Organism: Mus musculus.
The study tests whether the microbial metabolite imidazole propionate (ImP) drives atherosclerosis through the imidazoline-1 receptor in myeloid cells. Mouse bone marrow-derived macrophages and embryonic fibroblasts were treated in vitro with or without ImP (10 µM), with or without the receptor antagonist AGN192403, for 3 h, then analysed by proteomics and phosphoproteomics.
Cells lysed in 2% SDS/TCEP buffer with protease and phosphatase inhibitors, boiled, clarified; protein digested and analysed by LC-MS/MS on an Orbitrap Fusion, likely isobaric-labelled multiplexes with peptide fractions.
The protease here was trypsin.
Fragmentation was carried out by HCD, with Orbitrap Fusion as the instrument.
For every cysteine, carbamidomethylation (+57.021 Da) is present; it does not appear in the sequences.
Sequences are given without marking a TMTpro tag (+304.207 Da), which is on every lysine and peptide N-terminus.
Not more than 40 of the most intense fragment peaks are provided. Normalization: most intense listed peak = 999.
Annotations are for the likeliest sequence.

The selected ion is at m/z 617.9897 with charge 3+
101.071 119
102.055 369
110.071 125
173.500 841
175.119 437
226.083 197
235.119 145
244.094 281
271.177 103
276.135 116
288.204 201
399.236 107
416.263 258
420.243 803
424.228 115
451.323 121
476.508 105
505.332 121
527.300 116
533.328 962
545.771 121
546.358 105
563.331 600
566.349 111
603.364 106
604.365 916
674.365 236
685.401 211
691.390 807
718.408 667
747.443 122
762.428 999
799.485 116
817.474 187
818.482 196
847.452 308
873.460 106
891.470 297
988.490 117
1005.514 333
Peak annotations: {"y1": 175.119, "y2": 288.204, "y3": 416.263, "y4": 563.331, "y5": 691.390, "y6": 762.428, "y7": 891.470, "y8": 1005.514, "b1": 420.243, "b2": 533.328, "b3": 604.365, "b4": 718.408, "b5": 847.452, "y2-NH3": 271.177, "y3-NH3": 399.236, "y5-NH3": 674.365, "y7-H2O": 873.460, "y8-NH3": 988.490, "a2": 505.332, "internal NE-H2O": 226.083, "internal NE": 244.094, "internal QF": 276.135, "imm Q": 101.071, "imm E": 102.055}
ID: DIANENEAQFQIR 99%
Modified residues: only the fixed ones; Calculated mass: 1850.9447 Da; Mass error: +1.4 ppm; Share of listed intensity explained: 77%; Bonds covered: 12 of 12; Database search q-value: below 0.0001; Source protein: AP-1 complex subunit beta-1 (Ap1b1, O35643); Residues: 849-861; Neutral mass: 1850.947 Da; Residues whose order the peaks leave open: none